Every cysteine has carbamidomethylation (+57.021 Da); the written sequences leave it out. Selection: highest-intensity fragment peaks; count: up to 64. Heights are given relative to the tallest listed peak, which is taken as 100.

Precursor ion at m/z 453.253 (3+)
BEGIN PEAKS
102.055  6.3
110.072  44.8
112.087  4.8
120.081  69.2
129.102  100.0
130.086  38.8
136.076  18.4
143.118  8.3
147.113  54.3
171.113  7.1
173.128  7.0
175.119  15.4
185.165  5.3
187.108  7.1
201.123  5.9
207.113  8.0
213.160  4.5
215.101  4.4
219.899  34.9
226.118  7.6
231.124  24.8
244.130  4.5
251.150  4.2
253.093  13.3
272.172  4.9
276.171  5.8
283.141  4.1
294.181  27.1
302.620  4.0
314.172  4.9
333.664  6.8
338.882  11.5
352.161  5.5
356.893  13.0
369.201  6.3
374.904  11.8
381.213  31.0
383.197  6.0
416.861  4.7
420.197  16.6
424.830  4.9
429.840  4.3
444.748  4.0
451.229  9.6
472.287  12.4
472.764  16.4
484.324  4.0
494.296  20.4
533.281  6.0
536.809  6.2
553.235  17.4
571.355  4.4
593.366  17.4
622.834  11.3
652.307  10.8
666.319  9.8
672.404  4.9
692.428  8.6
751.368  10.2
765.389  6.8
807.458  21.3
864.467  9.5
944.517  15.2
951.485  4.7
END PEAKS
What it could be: {"IGDKHDVVLSFK": 0.99}
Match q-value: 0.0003
Species: Plasmodium falciparum
Stretches of unproven order: none
Peak labels: y1-18 = 129.102 | imm(F) = 120.081 | y1 = 147.113 | imm(H) = 110.072 | y1-17 = 130.086 | y3 = 381.213 | y2 = 294.181 | y7 = 807.458 | y4 = 494.296 | y5 = 593.366 | y8^2 = 472.764 | y8 = 944.517 | int HD = 253.093 | y11^2 = 622.834 | b6 = 666.319 | int HDVV = 451.229 | y6 = 692.428 | a2 = 143.118 | int DV-28 = 187.108 | b2 = 171.113 | int LS-28 = 173.128 | b7 = 765.389 | b6^2 = 333.664 | y9^2 = 536.809 | b5-18 = 533.281 | b7^2 = 383.197 | int LS = 201.123 | y2-18 = 276.171 | int HDV = 352.161 | int VL-28 = 185.165 | int DVV = 314.172 | int DK = 244.130 | int VL = 213.160 | int DV = 215.101

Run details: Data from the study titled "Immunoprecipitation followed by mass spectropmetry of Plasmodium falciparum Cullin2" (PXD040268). The sample was sourced from Plasmodium falciparum 3D7. Sample details: material: asexual blood-stage parasites (saponin-isolated); genotype: PfCullin-2-cDDHA knock-in (HA-tagged); treatment: bait PfCullin-2-HA; extract: anti-HA immunoprecipitate. Protein digestion was performed with trypsin. Precursors were fragmented using HCD; instrument: Q Exactive HF.